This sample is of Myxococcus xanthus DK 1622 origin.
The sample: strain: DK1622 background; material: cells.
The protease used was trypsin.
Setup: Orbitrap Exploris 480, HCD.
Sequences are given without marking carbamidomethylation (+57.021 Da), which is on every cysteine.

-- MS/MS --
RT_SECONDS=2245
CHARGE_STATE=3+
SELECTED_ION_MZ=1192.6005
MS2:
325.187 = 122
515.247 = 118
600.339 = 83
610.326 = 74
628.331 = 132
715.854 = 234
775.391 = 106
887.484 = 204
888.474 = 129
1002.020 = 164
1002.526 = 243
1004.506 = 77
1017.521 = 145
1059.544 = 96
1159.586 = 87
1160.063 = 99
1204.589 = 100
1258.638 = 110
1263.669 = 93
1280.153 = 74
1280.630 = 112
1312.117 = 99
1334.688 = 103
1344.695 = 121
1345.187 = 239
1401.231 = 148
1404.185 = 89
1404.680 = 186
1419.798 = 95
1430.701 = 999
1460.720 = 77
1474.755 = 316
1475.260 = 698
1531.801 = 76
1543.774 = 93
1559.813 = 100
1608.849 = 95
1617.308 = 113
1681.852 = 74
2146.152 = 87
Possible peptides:
#1 ITQDGIFLEQLEADPAKYLPETTDGELGGEVVK - highly likely, 90%
Intensity explained: 75%
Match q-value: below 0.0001
Assigned peaks: 325.187 [b3-H2O] | 515.247 [b5] | 600.339 [a6] | 610.326 [b6-H2O] | 628.331 [b6] | 715.854 [y14^2+] | 775.391 [b7] | 887.484 [y9] | 888.474 [b8] | 1002.020 [y19^2+] | 1002.526 [y10] | 1017.521 [b9] | 1059.544 [y20^2+] | 1159.586 [y22^2+] | 1204.589 [y12] | 1280.153 [y24^2+] | 1345.187 [b24^2+] | 1401.231 [y26^2+] | 1430.701 [y14] | 1474.755 [y27^2+] | 1475.260 [y27^2+ M+1] | 1543.774 [y15] | 1559.813 [y29^2+] | 1617.308 [y30^2+]